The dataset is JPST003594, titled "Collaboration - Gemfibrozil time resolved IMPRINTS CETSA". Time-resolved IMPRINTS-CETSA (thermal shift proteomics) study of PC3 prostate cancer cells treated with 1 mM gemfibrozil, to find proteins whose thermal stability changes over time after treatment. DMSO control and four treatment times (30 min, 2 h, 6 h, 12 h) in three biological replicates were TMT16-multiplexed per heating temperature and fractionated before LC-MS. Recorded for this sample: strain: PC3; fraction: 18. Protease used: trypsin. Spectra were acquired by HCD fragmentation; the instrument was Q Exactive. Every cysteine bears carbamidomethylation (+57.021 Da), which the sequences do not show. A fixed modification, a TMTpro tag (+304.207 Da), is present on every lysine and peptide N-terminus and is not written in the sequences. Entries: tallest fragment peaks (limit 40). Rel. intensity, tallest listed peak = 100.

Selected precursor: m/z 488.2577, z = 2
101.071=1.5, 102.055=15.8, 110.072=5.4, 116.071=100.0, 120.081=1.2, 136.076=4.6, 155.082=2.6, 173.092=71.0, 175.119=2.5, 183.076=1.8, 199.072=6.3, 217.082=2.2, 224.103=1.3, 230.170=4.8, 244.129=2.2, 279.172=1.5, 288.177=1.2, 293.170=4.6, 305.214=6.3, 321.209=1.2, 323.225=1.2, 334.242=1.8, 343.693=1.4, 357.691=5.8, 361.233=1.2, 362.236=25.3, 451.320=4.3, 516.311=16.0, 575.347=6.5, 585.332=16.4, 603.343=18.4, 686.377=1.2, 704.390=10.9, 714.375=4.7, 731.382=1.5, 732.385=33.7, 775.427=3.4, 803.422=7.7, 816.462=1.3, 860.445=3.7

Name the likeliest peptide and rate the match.
GPGSEAGP
Chance of being right: 0.99
Also possible: none

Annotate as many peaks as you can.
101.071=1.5 [?], 102.055=15.8 [Imm-E], 110.072=5.4 [?], 116.071=100.0 [y1], 120.081=1.2 [?], 136.076=4.6 [?], 155.082=2.6 [y2-18], 173.092=71.0 [y2], 175.119=2.5 [?], 183.076=1.8 [?], 199.072=6.3 [internal SE-18], 217.082=2.2 [internal SE], 224.103=1.3 [?], 230.170=4.8 [?], 244.129=2.2 [y3], 279.172=1.5 [?], 288.177=1.2 [?], 293.170=4.6 [?], 305.214=6.3 [tag ion], 321.209=1.2 [?], 323.225=1.2 [?], 334.242=1.8 [a1], 343.693=1.4 [?], 357.691=5.8 [?], 361.233=1.2 [?], 362.236=25.3 [b1], 451.320=4.3 [?], 516.311=16.0 [b3], 575.347=6.5 [a4], 585.332=16.4 [b4-18], 603.343=18.4 [b4], 686.377=1.2 [?], 704.390=10.9 [a5], 714.375=4.7 [b5-18], 731.382=1.5 [?], 732.385=33.7 [b5], 775.427=3.4 [a6], 803.422=7.7 [b6], 816.462=1.3 [?], 860.445=3.7 [b7]

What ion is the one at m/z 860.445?
The ion at m/z 860.445 is b7, corresponding to the first 7 residues (GPGSEAG), charge 1+.